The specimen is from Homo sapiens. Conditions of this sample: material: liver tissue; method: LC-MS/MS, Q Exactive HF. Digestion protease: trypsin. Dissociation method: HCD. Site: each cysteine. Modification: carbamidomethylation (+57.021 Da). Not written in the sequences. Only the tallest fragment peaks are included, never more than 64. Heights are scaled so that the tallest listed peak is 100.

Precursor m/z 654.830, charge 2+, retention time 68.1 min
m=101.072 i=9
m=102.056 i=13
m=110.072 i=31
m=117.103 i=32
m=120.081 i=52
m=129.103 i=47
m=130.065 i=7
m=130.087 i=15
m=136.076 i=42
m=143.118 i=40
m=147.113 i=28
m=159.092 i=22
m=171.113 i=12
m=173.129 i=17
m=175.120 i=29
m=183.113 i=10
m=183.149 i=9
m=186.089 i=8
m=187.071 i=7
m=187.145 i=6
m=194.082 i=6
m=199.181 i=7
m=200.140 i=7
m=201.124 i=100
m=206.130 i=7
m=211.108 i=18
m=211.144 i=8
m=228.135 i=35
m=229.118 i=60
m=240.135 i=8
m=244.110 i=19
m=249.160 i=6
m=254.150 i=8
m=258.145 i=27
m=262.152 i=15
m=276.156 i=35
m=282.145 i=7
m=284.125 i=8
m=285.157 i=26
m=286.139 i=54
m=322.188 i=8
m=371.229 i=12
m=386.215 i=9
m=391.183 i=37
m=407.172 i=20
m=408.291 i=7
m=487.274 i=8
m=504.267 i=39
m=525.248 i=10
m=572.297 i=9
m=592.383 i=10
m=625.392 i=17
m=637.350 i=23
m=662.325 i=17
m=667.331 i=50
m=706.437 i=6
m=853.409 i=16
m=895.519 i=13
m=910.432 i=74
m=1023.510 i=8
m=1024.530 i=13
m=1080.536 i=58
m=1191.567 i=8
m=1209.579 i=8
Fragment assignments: y1 (147.113), y2 (276.156), y3 (391.183), y4 (504.267), y5 (667.331), y6 (853.409), y7 (910.432), y8 (1023.510), y9 (1080.536), y10 (1209.579), b2 (229.118), b3 (286.139), y1-H2O (129.103), y1-NH3 (130.087), y10-H2O (1191.567), b2-H2O (211.108), a2 (201.124), a3 (258.145), internal GI-CO (143.118), internal GI (171.113), internal Q[Deamidated]G (187.071), internal GIG (228.135), internal GW (244.110), internal GWY (407.172), immonium E (102.056), immonium Y (136.076), immonium W (159.092)
Candidates: {"VQ[Deamidated]GIGWYLDEK": 0.90, "VQGIGWYLDEK as its M+1 isotope": 0.05}
Modified residues: deamidation on Q2
Molecular formula: C61H89N13O19
Monoisotopic mass: 1307.6398 Da
Explained intensity: 65%
Cleavages seen: 10 of 10
Observed mass: 1307.645 Da
Residues the ladder does not order: none